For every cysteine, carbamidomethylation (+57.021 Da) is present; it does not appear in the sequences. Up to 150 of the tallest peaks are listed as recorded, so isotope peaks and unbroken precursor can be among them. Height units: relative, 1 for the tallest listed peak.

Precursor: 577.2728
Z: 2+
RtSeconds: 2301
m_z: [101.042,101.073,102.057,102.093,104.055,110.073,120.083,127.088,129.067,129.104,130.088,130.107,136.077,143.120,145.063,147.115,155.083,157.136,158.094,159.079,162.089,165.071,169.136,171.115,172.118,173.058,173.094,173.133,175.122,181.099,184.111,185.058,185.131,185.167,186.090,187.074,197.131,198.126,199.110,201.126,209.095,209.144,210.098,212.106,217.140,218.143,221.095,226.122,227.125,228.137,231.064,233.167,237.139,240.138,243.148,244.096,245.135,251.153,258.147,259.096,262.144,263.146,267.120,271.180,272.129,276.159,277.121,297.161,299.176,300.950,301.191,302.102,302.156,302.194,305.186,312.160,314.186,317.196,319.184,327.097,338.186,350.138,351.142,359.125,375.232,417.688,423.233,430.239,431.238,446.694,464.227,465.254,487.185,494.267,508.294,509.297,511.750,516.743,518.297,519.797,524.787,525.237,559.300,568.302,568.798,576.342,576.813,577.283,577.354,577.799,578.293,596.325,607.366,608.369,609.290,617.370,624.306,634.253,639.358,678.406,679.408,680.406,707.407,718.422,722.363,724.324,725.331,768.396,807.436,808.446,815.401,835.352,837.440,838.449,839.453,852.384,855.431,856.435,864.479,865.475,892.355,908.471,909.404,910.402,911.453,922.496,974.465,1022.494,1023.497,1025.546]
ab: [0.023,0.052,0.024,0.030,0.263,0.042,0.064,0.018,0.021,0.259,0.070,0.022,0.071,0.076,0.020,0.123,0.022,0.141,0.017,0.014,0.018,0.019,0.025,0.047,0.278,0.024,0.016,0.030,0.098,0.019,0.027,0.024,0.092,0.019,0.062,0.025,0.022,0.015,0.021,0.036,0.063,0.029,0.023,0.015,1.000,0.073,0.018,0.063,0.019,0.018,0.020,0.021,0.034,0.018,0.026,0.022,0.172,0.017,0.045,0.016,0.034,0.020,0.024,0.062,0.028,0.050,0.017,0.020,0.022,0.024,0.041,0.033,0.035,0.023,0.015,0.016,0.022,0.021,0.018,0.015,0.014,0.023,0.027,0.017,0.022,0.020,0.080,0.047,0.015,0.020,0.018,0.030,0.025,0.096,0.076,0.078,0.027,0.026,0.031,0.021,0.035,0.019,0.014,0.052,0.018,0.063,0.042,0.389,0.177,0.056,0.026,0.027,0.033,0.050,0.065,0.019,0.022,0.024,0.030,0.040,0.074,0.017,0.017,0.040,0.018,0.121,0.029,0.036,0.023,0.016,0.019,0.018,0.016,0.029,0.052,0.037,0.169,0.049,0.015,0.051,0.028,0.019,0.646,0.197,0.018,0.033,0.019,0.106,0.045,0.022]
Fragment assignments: 147.12 y1 +K, 276.16 y2 +E, 423.23 y3 +F, 494.27 y4 +A, 609.29 y5 +D, 724.32 y6 +D, 852.38 y7 +Q, 909.40 y8 +G, 1022.49 y9 +L, 511.75 y9²⁺, 245.14 b2 +ML, 302.16 b3 +G, 129.10 y1-H2O, 130.09 y1-NH3, 258.15 y2-H2O, 835.35 y7-NH3, 417.69 y7-H2O²⁺, 446.69 y8-NH3²⁺, 217.14 a2, 143.12 LG-CO internal, 158.09 GQ-CO internal, 159.08 DA-CO internal, 171.12 LG internal, 186.09 GQ internal, 187.07 DA internal, 231.06 DD internal, 244.10 QD internal, 277.12 FE internal, 299.18 LGQ internal, 302.10 DDA internal, 359.13 QDD internal, 101.07 Imm-Q, 102.06 Imm-E, 104.06 Imm-M, 120.08 Imm-F, 130.11 y1-H2O+i, 218.14 a2+i, 725.33 y6+i, 910.40 y8+i, 1023.50 y9+i
Proposed peptide: MLGQDDAFEK [near certain]
PTMs: none
Elemental formula: C49H76N12O18S
Error: +16.4 ppm
Explained intensity: 49%
Cleavages seen: 9 of 9
Precursor neutral mass: 1152.531 Da
Residues whose order the peaks leave open: none

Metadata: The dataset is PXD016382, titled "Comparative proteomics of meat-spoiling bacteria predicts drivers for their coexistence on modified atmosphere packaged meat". Sample conditions: material: bacterial cells; medium: meat simulation medium; time: exponential growth phase. The proteins had been digested by trypsin. Instrument: Q Exactive HF-X, HCD.